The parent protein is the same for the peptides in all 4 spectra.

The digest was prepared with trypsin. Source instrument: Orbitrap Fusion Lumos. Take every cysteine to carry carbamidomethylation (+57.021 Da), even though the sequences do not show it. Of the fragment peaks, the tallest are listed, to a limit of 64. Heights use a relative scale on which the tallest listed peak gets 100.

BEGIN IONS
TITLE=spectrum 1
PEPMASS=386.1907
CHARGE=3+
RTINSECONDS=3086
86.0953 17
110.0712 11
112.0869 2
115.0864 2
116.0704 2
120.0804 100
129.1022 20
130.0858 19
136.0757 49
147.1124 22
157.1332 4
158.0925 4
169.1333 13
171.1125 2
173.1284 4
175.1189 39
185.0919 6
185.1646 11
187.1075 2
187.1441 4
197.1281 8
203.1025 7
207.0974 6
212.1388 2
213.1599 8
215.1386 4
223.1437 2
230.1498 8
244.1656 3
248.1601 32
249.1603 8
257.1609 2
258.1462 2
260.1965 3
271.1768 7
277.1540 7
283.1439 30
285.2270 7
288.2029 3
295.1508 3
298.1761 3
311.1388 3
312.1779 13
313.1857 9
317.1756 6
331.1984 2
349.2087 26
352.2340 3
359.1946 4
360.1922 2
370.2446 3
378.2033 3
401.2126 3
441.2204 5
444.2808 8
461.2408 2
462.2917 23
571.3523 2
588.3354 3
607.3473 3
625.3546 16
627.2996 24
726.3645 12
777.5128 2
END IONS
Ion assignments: 175.1189 (y1); 312.1779 (y2); 441.2204 (y3); 627.2996 (y4); 726.3645 (y5); 203.1025 (b2); 158.0925 (y1-NH3); 295.1508 (y2-NH3); 185.0919 (b2-H2O); 110.0712 (Imm-H); 112.0869 (Imm-R-NH3)
Candidates, best first:
#1 TTMPVWEHR (0.99)

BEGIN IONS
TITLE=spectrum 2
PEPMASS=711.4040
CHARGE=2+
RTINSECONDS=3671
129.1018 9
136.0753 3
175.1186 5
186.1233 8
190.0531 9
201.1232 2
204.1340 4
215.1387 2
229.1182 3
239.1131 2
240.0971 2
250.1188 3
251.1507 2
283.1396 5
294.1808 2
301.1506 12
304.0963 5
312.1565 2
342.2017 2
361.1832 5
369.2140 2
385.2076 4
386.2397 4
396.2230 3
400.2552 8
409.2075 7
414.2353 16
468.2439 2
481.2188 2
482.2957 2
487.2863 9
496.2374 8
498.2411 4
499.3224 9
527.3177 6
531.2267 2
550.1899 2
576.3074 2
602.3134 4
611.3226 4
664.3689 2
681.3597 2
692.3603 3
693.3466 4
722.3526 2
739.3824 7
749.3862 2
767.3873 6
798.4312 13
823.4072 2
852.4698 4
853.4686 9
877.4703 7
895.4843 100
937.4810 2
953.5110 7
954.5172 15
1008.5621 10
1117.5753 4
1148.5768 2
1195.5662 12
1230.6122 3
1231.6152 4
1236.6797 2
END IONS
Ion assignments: 204.1340 (y2); 400.2552 (y4); 487.2863 (y5); 602.3134 (y6); 798.4312 (y8); 895.4843 (y9); 1008.5621 (y10); 1236.6797 (y12); 186.1233 (b2); 301.1506 (b3); 414.2353 (b4); 527.3177 (b5); 129.1018 (y1-H2O); 877.4703 (y9-H2O); 283.1396 (b3-H2O); 396.2230 (b4-H2O); 386.2397 (a4); 499.3224 (a5); 201.1232 (int(DI-CO)); 229.1182 (int(DI)); 294.1808 (int(PPV)); 312.1565 (int(PVD)); 342.2017 (int(DIL)); 409.2075 (int(PPVD)); 496.2374 (int(PPVDS))
Candidates, best first:
#1 GKDILPPVDSPVGK (0.99)

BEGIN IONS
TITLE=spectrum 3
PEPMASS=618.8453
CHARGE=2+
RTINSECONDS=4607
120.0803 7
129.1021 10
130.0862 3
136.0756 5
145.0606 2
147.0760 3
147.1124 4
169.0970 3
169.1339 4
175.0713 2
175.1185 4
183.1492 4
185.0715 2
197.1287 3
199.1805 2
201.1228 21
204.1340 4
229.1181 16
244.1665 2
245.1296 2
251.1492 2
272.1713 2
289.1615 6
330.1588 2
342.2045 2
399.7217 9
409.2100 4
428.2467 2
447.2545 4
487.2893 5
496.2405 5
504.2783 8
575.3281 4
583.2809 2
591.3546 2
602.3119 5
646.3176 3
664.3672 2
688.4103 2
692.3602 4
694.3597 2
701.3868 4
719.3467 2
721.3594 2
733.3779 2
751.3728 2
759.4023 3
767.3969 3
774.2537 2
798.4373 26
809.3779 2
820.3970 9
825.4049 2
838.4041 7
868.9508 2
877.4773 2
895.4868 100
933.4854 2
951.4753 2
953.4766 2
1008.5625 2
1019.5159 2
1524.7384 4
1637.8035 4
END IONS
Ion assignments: 147.1124 (y1); 204.1340 (y2); 487.2893 (y5); 602.3119 (y6); 701.3868 (y7); 798.4373 (y8); 399.7217 (y8^2+); 895.4868 (y9); 1008.5625 (y10); 229.1181 (b2); 342.2045 (b3); 129.1021 (y1-H2O); 130.0862 (y1-NH3); 877.4773 (y9-H2O); 201.1228 (a2); 169.1339 (int(PV-CO)); 197.1287 (int(PV)); 409.2100 (int(PPVD)); 496.2405 (int(PPVDS))
Candidates, best first:
#1 DILPPVDSPVGK (0.99)

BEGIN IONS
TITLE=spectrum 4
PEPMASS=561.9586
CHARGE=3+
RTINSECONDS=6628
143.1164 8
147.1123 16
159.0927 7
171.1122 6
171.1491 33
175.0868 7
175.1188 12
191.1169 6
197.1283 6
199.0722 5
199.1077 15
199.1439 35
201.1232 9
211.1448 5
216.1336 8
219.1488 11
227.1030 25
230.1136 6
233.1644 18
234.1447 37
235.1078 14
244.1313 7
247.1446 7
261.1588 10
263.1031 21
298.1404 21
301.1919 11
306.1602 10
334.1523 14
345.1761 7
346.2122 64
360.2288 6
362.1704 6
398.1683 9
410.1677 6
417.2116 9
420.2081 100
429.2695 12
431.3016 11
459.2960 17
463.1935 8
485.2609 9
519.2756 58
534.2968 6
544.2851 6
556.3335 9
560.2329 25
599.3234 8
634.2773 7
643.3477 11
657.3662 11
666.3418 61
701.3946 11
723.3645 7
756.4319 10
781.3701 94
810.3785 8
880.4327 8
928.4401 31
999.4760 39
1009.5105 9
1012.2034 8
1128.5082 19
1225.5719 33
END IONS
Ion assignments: 147.1123 (y1); 234.1447 (y2); 420.2081 (y4); 519.2756 (y5); 666.3418 (y6); 781.3701 (y7); 928.4401 (y8); 999.4760 (y9); 1225.5719 (y11); 199.1439 (b2); 346.2122 (b3); 459.2960 (b4); 756.4319 (b7); 216.1336 (y2-H2O); 345.1761 (y3-H2O); 171.1491 (a2); 431.3016 (a4); 199.1077 (int(PE-CO)); 211.1448 (int(LP)); 219.1488 (int(VF-CO)); 227.1030 (int(PE)); 233.1644 (int(FL-CO)); 235.1078 (int(FD-CO)); 247.1446 (int(VF)); 261.1588 (int(FL)); 263.1031 (int(FD)); 298.1404 (int(PEA)); 360.2288 (int(VFL)); 362.1704 (int(DFV)); 410.1677 (int(FDF)); 560.2329 (int(PEAFD))
Candidates, best first:
#1 VVFLPEAFDFVGESK (0.99)

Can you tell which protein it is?
Nitrilase and fragile histidine triad fusion protein NitFhit (g.22834, A0A1B6F7C5, Cuerna arida).

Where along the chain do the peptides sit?
VVFLPEAFDFVGESK (74-88), GKDILPPVDSPVGK (175-188), DILPPVDSPVGK (177-188), TTMPVWEHR (297-305).

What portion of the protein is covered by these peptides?
38 of 477 amino acid residues (8%).